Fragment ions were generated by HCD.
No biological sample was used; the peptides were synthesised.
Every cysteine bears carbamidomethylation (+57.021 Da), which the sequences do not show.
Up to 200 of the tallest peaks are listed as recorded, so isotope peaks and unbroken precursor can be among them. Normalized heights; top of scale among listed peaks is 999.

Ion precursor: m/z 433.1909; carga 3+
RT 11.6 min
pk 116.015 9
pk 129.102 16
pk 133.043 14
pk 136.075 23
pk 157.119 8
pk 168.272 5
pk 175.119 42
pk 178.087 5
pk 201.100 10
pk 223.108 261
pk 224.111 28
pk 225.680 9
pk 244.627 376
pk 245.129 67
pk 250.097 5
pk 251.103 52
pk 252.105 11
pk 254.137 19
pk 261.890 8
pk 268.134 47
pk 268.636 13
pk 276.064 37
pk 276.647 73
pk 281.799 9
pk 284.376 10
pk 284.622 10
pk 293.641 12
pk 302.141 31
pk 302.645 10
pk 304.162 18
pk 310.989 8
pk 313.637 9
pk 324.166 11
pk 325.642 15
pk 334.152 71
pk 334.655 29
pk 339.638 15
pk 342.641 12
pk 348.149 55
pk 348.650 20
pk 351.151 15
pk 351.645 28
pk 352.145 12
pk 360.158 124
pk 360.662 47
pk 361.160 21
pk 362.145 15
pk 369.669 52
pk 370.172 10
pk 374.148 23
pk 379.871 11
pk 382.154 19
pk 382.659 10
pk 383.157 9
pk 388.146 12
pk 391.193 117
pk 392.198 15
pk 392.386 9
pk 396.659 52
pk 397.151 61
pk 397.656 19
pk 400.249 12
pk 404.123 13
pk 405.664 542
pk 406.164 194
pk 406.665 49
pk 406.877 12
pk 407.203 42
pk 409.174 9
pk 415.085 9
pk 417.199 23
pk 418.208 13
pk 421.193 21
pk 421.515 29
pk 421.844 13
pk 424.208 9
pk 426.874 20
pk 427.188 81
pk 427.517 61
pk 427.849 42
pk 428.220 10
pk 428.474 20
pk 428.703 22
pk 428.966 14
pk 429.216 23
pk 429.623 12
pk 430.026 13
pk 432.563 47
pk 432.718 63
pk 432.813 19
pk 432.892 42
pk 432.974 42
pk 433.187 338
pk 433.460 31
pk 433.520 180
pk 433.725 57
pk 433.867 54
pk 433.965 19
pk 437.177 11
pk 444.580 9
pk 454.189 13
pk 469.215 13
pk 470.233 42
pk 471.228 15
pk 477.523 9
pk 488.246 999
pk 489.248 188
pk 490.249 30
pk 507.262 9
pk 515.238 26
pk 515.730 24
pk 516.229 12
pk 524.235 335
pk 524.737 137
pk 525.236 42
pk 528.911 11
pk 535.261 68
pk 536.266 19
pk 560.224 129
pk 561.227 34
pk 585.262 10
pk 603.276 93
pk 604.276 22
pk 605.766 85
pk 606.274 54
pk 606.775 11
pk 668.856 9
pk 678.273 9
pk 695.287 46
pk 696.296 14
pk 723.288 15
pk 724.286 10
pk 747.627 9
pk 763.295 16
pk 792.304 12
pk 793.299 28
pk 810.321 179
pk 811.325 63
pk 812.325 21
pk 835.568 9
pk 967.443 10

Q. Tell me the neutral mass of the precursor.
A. First m/z − 1.00728, then × 3: 1296.551 Da.

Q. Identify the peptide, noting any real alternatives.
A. SYRQCDPSER
ID confidence: high, 99%

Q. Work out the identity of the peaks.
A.
- 488.25: y4
- 405.66: b6++
- 244.63: y4++
- 524.24: y8++
- 223.11: a2
- 406.16: b6++ 13C
- 489.25: y4 13C
- 810.32: b6
- 524.74: y8++ 13C
- 560.22: internal RQCD
- 391.19: y3
- 603.28: y5
- 605.77: y9++
- 427.19: p-H2O+++
- 535.26: b4
- 245.13: y4++ 13C
- 811.33: b6 13C
- 427.52: p-NH3+++
- 397.15: b6-NH3++
- 348.15: b5++
- 251.10: b2
- 396.66: b6-H2O++
- 406.67: b6++ 13C2
- 268.13: b4++
- 695.29: b5
- 407.20: b3
- 175.12: y1
- 470.23: y4-H2O
- 427.85: p-NH3+++ 13C
- 525.24: y8++ 13C2
- 276.06: internal CD
- 561.23: internal RQCD 13C
- 302.14: y5++
- 490.25: y4 13C2
- 793.30: b6-NH3
- 224.11: a2 13C
- 136.08: Imm-Y
- 604.28: y5 13C
- 812.33: b6 13C2
- 348.65: b5++ 13C
- 397.66: b6-NH3++ 13C
- 382.15: y6++
- 536.27: b4 13C
- 304.16: y2
- 763.30: y6
- 392.20: y3 13C
- 339.64: b5-NH3++
- 133.04: Imm-C(cam)
- 696.30: b5 13C
- 404.12: internal QCD
- 454.19: b7++
- 268.64: b4++ 13C
- 792.30: b6-H2O
- 252.11: b2 13C
- 437.18: y7-H2O++
- 302.65: y5++ 13C
- 585.26: y5-H2O
- 382.66: y6++ 13C
- 383.16: y6++ 13C2
- 678.27: b5-NH3

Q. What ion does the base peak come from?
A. m/z 488.246 is identified as y4, representing the last 4 residues (PSER), charge 1+.

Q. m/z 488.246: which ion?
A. The peak at m/z 488.246 is the ion y4, which here means the last 4 residues (PSER), charge 1+.

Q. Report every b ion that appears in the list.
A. b2, b3, b4, b5, b6 and b7.

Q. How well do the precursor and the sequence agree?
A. Theoretical m/z 433.1912; mass error -0.6 ppm.